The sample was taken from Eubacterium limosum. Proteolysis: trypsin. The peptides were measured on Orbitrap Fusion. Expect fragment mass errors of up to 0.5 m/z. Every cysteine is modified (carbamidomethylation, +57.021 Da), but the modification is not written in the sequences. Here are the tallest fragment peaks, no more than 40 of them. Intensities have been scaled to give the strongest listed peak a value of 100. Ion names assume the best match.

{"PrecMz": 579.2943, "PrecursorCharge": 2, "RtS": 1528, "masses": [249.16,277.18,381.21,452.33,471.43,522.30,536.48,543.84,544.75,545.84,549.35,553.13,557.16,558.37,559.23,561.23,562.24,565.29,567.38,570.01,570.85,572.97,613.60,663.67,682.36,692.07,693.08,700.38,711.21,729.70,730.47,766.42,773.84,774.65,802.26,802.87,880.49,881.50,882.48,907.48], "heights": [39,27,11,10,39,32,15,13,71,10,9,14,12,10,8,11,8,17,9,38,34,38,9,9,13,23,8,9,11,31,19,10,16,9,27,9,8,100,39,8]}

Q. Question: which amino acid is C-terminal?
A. K (lysine).

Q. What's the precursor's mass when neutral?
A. Computed: 1156.574 Da. Method: (m/z − 1.00728) × 2.

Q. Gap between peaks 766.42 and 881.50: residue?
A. Taking the difference yields 115.08, in agreement with aspartate (D), residue mass 115.03.

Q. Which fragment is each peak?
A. 249.16 a2; 277.18 b2; 381.21 y3; 452.33 y4; 565.29 y5; 570.01 prec-H2O^2+; 766.42 y7; 881.50 y8; 882.48 y8 iso1; 907.48 b8-NH3

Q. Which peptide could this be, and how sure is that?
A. YIDNSLAFSK - 99%

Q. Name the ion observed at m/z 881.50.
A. That's y8 at m/z 881.50, in other words the last 8 residues (DNSLAFSK), charge 1+.